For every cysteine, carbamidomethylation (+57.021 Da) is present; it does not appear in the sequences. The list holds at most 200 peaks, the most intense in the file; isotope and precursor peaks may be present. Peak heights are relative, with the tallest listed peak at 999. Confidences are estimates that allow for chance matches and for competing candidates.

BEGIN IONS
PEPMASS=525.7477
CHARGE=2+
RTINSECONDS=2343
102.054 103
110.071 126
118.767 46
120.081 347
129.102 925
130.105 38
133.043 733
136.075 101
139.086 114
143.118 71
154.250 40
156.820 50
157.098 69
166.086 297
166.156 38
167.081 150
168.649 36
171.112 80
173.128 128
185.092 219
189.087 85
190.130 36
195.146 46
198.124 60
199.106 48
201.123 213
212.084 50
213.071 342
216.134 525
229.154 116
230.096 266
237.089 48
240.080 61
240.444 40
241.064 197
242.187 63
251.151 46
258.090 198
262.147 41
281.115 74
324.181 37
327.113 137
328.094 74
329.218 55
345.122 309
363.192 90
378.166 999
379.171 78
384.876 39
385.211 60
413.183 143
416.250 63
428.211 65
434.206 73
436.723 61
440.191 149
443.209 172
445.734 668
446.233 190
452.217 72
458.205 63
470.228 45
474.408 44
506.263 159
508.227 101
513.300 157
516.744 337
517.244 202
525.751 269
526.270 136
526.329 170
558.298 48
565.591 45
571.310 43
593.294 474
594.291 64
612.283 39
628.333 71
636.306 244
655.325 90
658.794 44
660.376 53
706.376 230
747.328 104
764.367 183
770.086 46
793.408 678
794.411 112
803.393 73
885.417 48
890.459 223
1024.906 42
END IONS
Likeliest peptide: CPSLSKPDF 0.99
Elemental formula: C46H71N11O15S; Mass error: -4.1 ppm; Matched intensity: 65%; Protein's organism: Homo sapiens; Observed mass: 1049.481 Da; Order not fixed by the main ion series: none
Marked peaks: 378.166 y3, 133.043 a1, 793.408 y7, 445.734 y8++, 216.134 int. SK, 593.294 y5, 120.081 imm(F), 516.744 p-H2O++, 345.122 b3, 166.086 y1, 525.751 p++, 230.096 a2, 706.376 y6, 890.459 y8, 185.092 int. PS, 201.123 int. SL, 517.244 p-H2O++ isotope, 258.090 b2, 446.233 y8++ isotope, 443.209 b8++, 506.263 y4, 513.300 int. PSLSK, 167.081 int. PS-H2O, 440.191 b4-H2O, 327.113 b3-H2O, 173.128 int. SL-CO, 794.411 y7 isotope, 655.325 b6-H2O, 379.171 y3 isotope, 281.115 y2, 434.206 b8-H2O++, 157.098 int. PS-CO, 428.211 int. SKPD, 594.291 y5 isotope, 458.205 b4, 416.250 int. SLSK, 240.080 b2-H2O, 198.124 int. SK-H2O, 329.218 int. LSK, 885.417 b8

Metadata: The analysed material came from Homo sapiens. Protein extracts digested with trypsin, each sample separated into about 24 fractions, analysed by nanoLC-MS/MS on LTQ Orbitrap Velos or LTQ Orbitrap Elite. The technique used to fragment the peptides was HCD.